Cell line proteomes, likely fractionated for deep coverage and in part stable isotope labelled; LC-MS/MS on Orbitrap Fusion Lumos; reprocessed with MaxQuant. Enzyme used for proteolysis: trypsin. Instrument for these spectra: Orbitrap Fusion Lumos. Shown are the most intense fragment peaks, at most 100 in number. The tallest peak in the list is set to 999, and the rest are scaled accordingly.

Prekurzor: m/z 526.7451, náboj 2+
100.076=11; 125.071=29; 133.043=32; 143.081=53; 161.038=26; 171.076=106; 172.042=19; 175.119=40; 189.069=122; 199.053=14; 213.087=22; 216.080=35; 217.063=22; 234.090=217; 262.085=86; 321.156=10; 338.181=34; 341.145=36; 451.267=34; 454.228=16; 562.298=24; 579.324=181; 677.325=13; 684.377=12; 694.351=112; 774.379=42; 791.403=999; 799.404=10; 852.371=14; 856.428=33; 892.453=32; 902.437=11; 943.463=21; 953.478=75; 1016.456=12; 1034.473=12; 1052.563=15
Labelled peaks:
  175.119 y_1 +R
  338.181 y_2 +Y
  451.267 y_3 +L
  579.324 y_4 +Q
  694.351 y_5 +D
  791.403 y_6 +P
  892.453 y_7 +T
  262.085 b_2 +C(+57.02)T
  321.156 y_2-NH3
  562.298 y_4-NH3
  677.325 y_5-NH3
  774.379 y_6-NH3
  133.043 a_1
  234.090 a_2
  213.087 int PD
  341.145 int PDQ
  454.228 int PDQL
Possible peptides: {"C(+57.02)TPDQLYR": "99%"}
PTMs: carbamidomethylation on C1; Molecular formula: C44H69N13O15S; Matched intensity: 75%; Cleavages seen: 7 of 7; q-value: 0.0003; Precursor neutral mass: 1051.476 Da; Order not fixed by the main ion series: none